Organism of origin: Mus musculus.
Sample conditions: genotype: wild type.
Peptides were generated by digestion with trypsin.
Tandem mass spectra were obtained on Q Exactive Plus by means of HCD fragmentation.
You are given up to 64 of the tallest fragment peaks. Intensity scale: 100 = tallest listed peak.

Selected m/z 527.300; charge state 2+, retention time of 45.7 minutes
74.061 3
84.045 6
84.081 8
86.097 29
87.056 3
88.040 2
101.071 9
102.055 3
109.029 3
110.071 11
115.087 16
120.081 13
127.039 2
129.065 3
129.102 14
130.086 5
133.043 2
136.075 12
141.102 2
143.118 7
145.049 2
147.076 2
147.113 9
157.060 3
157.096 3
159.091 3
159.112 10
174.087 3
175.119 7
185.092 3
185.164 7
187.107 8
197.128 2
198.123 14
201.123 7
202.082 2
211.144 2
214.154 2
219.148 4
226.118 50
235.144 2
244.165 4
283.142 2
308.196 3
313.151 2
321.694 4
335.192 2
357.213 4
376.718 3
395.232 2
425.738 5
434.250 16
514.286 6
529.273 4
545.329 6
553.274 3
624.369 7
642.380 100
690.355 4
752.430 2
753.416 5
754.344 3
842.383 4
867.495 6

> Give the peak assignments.
  642.380 y6
  226.118 int. PQ
  86.097 Imm-L/I
  434.250 y8^2+
  198.123 int. PQ-28
  129.102 y1-18
  159.112 a2
  101.071 Imm-Q
  147.113 y1
  84.081 Imm-K-17
  187.107 b2
  624.369 y6-18
  201.123 int. LS
  545.329 y5
  867.495 y8
  84.045 Imm-Q-17
  130.086 y1-17
  425.738 y8-17^2+
  753.416 y7-17
  321.694 y6^2+
  74.061 Imm-T
  376.718 y7-18^2+
  185.092 int. SP
  157.096 int. SP-28
  308.196 int. PPL
  335.192 y3
  752.430 y7-18
  313.151 int. SPQ
  211.144 int. PL

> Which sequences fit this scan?
* VSPQPPLSTK (prob. 0.99)